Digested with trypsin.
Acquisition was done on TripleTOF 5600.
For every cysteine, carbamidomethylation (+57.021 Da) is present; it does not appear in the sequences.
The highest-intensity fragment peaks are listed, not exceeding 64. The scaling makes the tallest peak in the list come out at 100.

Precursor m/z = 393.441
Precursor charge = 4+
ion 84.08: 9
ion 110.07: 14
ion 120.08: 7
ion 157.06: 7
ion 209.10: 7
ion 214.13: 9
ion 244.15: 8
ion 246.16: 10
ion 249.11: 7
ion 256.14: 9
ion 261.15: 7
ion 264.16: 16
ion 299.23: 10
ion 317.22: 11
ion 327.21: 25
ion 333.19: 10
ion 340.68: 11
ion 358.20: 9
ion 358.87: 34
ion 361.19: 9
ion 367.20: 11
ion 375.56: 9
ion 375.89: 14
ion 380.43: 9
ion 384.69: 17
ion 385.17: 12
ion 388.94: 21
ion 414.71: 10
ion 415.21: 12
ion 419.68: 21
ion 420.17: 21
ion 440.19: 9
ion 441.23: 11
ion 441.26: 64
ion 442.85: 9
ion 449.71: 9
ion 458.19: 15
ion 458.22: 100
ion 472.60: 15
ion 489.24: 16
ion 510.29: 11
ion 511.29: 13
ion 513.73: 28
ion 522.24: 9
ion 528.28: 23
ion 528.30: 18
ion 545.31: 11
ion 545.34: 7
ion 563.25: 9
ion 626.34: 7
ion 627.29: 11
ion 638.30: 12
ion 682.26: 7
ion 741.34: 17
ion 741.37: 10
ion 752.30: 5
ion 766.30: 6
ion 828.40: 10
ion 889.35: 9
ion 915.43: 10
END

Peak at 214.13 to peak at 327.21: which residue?
A gap of 113.08 fits leucine or isoleucine (L/I), residue mass 113.08.

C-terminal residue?
Residue: lysine (K).

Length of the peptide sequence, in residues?
14 residues.

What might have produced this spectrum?
1. RGLNSQSSDDHLNK (prob. 0.95)

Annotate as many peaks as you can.
110.07	Imm-H
214.13	b2
256.14	b5-17(2+)
327.21	b3
388.94	p-18(4+)
441.26	b4
458.22	y8(2+)
510.29	b5-18
511.29	y4
513.73	y9-17(2+)
522.24	y9(2+)
741.34	y6
828.40	y7
915.43	y8

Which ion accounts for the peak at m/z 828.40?
What appears at m/z 828.40 is y7, namely the last 7 residues (SDDHLNK), charge 1+.

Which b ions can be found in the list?
b2, b3 and b4.

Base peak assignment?
The signal at m/z 458.22 corresponds to y8(2+), namely the last 8 residues (SSDDHLNK), charge 2+.

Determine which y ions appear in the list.
y4, y6, y7, y8 and y9.